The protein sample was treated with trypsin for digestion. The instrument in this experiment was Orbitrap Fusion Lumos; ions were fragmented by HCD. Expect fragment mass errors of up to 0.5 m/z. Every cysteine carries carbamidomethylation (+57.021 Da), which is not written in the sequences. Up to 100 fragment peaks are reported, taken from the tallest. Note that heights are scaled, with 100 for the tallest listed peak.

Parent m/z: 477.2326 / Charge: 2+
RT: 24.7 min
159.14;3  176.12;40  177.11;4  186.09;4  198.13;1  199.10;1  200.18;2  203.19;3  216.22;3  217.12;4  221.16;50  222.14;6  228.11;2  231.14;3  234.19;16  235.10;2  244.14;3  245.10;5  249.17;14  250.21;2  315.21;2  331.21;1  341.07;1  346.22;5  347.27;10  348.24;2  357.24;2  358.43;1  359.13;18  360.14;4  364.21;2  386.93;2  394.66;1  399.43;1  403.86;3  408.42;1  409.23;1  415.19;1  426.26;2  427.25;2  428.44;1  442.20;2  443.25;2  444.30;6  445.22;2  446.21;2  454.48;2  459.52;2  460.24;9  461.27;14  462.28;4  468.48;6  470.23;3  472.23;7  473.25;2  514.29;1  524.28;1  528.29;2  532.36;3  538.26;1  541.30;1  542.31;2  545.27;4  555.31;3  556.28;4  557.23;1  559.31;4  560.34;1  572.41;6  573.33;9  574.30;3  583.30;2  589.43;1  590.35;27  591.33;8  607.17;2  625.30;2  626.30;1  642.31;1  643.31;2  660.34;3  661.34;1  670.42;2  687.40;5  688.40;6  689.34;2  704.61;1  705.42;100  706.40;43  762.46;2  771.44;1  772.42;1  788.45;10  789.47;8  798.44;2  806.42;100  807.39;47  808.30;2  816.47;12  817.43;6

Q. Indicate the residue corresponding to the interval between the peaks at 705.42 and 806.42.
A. Delta = 101.00; match: threonine (T) (residue mass 101.05).

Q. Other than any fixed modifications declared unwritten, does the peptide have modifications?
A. No reportable modification.

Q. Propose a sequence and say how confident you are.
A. FTDENLSK
How sure: firm, 99%

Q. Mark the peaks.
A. y2 = 234.19, y3 = 347.27, y4 = 461.27, y5 = 590.35, y6 = 705.42, y7 = 806.42, b2 = 249.17, b3 = 364.21, b5 = 607.17, y2-18 = 216.22, y2-17 = 217.12, y4-18 = 443.25, y4-17 = 444.30, y5-18 = 572.41, y5-17 = 573.33, y6-18 = 687.40, y6-17 = 688.40, y7-18 = 788.45, b3-18 = 346.22, a2 = 221.16, y4-17 M+1 = 445.22, y4 M+1 = 462.28, y5-17 M+1 = 574.30, y5 M+1 = 591.33, y6-17 M+1 = 689.34, y6 M+1 = 706.40

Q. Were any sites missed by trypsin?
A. No.

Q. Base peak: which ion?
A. The peak at m/z 705.42 comes from y6, that is, the last 6 residues (DENLSK), charge 1+.

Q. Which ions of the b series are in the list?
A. b2, b3 and b5.

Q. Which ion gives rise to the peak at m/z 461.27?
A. m/z 461.27: y4, the last 4 residues (NLSK), charge 1+.